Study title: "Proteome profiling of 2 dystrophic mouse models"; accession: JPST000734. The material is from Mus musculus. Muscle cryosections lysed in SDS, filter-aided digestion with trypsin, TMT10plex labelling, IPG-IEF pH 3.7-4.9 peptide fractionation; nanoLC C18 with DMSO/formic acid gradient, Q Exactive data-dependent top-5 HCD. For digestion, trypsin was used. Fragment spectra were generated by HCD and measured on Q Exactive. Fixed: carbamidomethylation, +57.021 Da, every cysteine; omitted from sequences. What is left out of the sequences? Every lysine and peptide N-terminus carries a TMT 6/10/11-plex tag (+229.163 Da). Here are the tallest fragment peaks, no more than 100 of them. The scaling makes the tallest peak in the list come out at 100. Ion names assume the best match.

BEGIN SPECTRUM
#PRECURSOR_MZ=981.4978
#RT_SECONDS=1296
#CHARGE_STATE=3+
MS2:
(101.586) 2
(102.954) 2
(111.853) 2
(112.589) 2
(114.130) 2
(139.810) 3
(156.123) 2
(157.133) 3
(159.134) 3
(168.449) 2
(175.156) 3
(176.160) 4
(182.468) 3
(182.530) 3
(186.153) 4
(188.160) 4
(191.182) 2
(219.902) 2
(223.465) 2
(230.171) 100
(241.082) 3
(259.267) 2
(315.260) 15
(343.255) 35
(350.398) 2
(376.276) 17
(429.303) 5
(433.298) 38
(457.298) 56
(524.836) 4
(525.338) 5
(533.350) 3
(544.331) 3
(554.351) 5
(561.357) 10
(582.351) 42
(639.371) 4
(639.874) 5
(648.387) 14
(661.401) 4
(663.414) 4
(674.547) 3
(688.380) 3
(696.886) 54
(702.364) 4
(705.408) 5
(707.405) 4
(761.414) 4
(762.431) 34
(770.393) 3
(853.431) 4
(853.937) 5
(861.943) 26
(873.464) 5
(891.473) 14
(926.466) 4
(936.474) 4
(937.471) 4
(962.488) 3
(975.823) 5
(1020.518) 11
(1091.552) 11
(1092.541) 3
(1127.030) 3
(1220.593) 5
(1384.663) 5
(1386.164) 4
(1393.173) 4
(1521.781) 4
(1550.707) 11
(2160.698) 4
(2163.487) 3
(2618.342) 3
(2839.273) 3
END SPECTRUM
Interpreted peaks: 376.28 -> y1 +K; 433.30 -> y2 +G; 561.36 -> y3 +Q; 648.39 -> y4 +S; 705.41 -> y5 +G; 762.43 -> y6 +G; 891.47 -> y7 +E; 1020.52 -> y8 +E; 1091.55 -> y9 +A; 1220.59 -> y10 +E; 1550.71 -> y14; 343.26 -> b1 +L; 457.30 -> b2 +N; 554.35 -> b3 +P; 524.84 -> b5++ +HK; 582.35 -> b6++ +D; 639.37 -> b7++ +N; 696.89 -> b8++ +D; 861.94 -> b12++; 926.47 -> b13++ +E; 544.33 -> y3-NH3; 688.38 -> y5-NH3; 873.46 -> y7-H2O; 853.43 -> b12-NH3++; 315.26 -> a1; 429.30 -> a2; 975.82 -> p-NH3+++; 702.36 -> internal KDND; 707.41 -> internal PHKD; 936.47 -> internal PHKDND; 230.17 -> whole tag; 525.34 -> b5++ iso1; 639.87 -> b7++ iso1; 853.94 -> b12-NH3++ iso1; 937.47 -> internal PHKDND iso1
Best hit: LNPHKDNDGASDEAEEGGSQGK
ID confidence: near certain, 99%
PTMs: only the fixed ones
Monoisotopic mass: 2941.4622 Da
Precursor mass error: +3.2 ppm
Bonds covered: 17 of 21
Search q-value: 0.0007
Species: Mus musculus
Order not shown by the fragments: H4-K5, G9-D12